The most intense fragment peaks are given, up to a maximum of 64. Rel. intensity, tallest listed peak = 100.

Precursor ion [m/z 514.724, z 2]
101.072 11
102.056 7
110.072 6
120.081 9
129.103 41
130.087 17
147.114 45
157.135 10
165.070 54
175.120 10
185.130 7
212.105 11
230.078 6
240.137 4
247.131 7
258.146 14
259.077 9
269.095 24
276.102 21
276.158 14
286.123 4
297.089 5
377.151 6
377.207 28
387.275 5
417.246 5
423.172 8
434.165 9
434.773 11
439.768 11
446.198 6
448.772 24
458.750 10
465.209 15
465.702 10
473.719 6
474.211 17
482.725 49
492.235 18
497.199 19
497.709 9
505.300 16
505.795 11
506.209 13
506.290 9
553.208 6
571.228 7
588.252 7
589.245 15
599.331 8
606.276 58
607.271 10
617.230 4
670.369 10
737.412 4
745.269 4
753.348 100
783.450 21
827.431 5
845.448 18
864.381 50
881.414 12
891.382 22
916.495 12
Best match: M[Oxidation]QFNDTEK - 0.99
Calculated mass: 1027.4281 Da | Matched intensity: 55% | Bonds covered: 7 of 7 | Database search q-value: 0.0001 | Precursor neutral mass: 1027.433 Da | Order not shown by the fragments: none
Peak annotations: {"753.348": "y6", "606.276": "y5", "864.381": "y7-NH3", "482.725": "precursor-CH4SO^2", "147.114": "y1", "129.103": "y1-H2O", "377.207": "y3", "276.102": "b2", "492.235": "y4", "130.087": "y1-NH3", "589.245": "y5-NH3", "258.146": "y2-H2O", "276.158": "y2", "506.209": "precursor-NH3^2", "881.414": "y7", "212.105": "b2-CH4SO", "101.072": "imm Q", "120.081": "imm F", "259.077": "b2-NH3", "423.172": "b3", "102.056": "imm E", "377.151": "internal FND", "230.078": "internal ND"}

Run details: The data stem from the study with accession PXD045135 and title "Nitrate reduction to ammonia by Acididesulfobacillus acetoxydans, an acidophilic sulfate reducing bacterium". The specimen is from Acididesulfobacillus acetoxydans. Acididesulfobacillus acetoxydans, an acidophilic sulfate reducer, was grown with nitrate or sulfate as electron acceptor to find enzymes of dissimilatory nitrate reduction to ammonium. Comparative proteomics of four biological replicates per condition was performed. The sample: strain: DSM 29876; material: cells; medium: anoxic basal medium with glycerol and yeast extract; time: mid-exponential phase; treatment: sulfate as electron acceptor (20 mM sulfate). Protein cleavage by trypsin. Instrument used: Orbitrap Exploris 480. Fragmentation used: HCD.